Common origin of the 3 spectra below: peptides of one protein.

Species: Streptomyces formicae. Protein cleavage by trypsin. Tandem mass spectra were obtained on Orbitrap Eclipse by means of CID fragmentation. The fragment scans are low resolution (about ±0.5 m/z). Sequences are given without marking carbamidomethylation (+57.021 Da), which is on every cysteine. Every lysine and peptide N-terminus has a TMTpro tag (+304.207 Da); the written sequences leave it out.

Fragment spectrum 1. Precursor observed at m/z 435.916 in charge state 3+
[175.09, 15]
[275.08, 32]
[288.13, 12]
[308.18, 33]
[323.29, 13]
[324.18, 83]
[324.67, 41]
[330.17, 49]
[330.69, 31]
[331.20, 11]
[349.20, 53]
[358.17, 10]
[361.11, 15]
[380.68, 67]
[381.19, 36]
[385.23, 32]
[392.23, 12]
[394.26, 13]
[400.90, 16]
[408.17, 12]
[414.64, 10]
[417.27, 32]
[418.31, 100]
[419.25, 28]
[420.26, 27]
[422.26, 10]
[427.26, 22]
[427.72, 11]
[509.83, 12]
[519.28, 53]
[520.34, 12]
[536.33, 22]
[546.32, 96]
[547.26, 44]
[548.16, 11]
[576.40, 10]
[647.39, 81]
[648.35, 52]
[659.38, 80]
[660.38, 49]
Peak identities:
- 175.09: y1
- 288.13: y2
- 330.17: y5^2
- 380.68: b4^2
- 392.23: a1
- 394.26: y6^2
- 417.27: y3
- 509.83: b6^2
- 519.28: b2
- 520.34: b2 13C
- 546.32: y4
- 547.26: y4 13C
- 647.39: b3
- 659.38: y5
Candidates, best first:
1) DVQIEEIR (prob. 99%)

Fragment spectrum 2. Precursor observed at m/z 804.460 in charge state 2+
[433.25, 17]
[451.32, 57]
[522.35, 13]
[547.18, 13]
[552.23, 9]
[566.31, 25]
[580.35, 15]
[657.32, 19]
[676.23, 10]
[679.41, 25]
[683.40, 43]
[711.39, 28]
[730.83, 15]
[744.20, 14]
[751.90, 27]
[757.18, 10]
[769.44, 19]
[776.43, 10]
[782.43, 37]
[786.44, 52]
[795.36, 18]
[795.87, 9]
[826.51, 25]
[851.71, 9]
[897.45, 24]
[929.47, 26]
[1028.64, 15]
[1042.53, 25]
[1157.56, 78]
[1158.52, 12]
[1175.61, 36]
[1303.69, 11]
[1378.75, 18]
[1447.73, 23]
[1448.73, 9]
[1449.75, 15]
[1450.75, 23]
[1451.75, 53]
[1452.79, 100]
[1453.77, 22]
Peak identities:
- 433.25: b1
- 451.32: y1
- 552.23: a2
- 566.31: y2
- 580.35: b2
- 679.41: y3
- 683.40: a3
- 711.39: b3
- 782.43: b4
- 795.36: p-H2O^2
- 826.51: y4
- 897.45: y5
- 929.47: b5
- 1028.64: y6
- 1042.53: b6
- 1157.56: b7
- 1158.52: b7 13C
- 1175.61: y7
Candidates, best first:
1) QFMAFIDK (prob. 99%)

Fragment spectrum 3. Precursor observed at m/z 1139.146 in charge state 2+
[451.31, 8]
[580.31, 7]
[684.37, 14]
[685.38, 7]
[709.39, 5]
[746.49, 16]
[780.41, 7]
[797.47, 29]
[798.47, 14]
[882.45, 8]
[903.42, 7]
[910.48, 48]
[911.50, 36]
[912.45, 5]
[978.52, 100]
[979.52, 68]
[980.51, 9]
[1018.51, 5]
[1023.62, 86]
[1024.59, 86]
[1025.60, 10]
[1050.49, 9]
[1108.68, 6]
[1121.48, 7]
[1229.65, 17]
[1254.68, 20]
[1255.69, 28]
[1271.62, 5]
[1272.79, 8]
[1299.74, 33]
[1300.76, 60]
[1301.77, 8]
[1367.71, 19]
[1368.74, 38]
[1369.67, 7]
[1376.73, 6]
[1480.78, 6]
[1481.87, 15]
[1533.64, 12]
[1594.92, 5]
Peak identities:
- 451.31: y1
- 580.31: y2
- 684.37: b3
- 685.38: b3 13C
- 709.39: y3
- 780.41: y4
- 797.47: b4
- 798.47: b4 13C
- 882.45: a5
- 910.48: b5
- 911.50: b5 13C
- 978.52: y6
- 979.52: y6 13C
- 1023.62: b6
- 1108.68: a7
- 1254.68: y8
- 1299.74: b8
- 1367.71: y9
Candidates, best first:
1) SYELILLYPTAEEK (prob. 99%)

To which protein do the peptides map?
Lipoprotein, putative (KY5_1926, A0A291Q681).

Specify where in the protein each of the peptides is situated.
QFMAFIDK (78-85), SYELILLYPTAEEK (116-129), DVQIEEIR (132-139).

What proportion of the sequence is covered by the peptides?
They cover 19% of the protein, 30 of its 162 residues.